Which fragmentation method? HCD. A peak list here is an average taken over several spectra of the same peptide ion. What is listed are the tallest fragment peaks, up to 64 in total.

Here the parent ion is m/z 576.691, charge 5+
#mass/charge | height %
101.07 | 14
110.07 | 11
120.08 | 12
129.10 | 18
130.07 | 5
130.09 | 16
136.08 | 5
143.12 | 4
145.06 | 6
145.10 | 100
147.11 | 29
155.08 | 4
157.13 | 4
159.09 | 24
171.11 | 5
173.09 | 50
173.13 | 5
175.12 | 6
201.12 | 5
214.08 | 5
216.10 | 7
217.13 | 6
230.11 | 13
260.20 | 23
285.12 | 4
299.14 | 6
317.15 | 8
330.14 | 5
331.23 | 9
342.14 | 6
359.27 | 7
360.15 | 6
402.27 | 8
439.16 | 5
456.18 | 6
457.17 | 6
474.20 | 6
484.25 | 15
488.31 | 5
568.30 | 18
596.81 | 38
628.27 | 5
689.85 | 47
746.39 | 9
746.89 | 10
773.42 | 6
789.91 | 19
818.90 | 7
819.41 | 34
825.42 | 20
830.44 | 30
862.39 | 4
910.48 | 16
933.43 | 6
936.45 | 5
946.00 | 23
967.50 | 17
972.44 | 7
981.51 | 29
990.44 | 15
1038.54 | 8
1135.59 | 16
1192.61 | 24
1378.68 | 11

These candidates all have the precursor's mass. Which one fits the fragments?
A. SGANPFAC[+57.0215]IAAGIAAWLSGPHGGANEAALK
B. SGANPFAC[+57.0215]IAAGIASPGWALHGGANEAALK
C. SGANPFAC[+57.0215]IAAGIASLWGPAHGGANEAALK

Selected: C, SGANPFAC[+57.0215]IAAGIASLWGPAHGGANEAALK. Ion types: b and y; matched: 16 for A, 17 for B and 24 for C.

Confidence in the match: 99%
Peak identities: 147.11 (y1 +K), 260.20 (y2 +L), 331.23 (y3 +A), 402.27 (y4 +A), 773.42 (y8), 830.44 (y9 +G), 967.50 (y10 +H), 484.25 (y10++), 1038.54 (y11 +A), 1135.59 (y12 +P), 568.30 (y12++), 1192.61 (y13 +G), 596.81 (y13++), 1378.68 (y14 +W), 689.85 (y14++), 746.39 (y15++ +L), 789.91 (y16++ +S), 825.42 (y17++ +A), 910.48 (y19++ +GI), 946.00 (y20++ +A), 981.51 (y21++ +A), 145.06 (b2 +SG), 216.10 (b3 +A), 330.14 (b4 +N), 129.10 (y1-H2O), 130.09 (y1-NH3), 628.27 (b7-NH3), 143.12 (int GI-CO), 155.08 (int GP), 171.11 (int GI), 173.13 (int SL-CO), 201.12 (int SL), 110.07 (imm(H)), 120.08 (imm(F)), 159.09 (imm(W)), 746.89 (y15++ M+1)